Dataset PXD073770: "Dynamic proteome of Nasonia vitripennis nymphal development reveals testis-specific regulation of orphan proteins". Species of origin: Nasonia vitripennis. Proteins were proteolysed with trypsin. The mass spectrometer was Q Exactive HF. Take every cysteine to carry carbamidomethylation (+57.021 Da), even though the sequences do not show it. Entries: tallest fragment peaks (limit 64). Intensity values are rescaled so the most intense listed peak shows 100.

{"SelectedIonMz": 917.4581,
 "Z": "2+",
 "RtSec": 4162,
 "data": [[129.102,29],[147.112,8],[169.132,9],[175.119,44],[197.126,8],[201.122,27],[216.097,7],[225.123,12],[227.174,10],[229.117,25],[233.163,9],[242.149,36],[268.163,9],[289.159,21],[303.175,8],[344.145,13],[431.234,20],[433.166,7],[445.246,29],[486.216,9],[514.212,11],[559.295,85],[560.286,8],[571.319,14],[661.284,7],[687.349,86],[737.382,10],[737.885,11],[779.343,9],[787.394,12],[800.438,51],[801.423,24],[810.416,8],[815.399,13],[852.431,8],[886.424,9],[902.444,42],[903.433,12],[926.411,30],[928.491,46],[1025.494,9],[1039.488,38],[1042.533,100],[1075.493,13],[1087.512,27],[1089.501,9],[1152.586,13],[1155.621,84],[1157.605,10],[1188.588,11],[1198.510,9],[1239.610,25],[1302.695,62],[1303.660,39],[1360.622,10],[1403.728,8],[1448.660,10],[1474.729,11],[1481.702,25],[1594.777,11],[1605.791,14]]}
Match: VEDSTFLNQLQNGVNR [very strong]
Chemical formula: C77H124N24O28
Calculated mass: 1832.9017 Da
Precursor mass error: -0.0 ppm
Share of listed intensity explained: 57%
Neutral mass: 1832.902 Da
Residues whose order the peaks leave open: V1-E2, G13-V14
Interpreted peaks: 1042.53 y9 | 687.35 y6 | 559.30 y5 | 1155.62 y10 | 1302.70 y11 | 800.44 y7 | 928.49 y8 | 175.12 y1 | 242.15 internal QL | 445.25 y4 | 201.12 a2 | 229.12 b2 | 289.16 y2 | 1605.79 y14 | 344.15 b3 | 514.21 b5-18 | 737.89 y13-17(2+) iso1 | 737.38 y13-17(2+) | 1025.49 y9-17 | 1403.73 y12 | 661.28 b6-18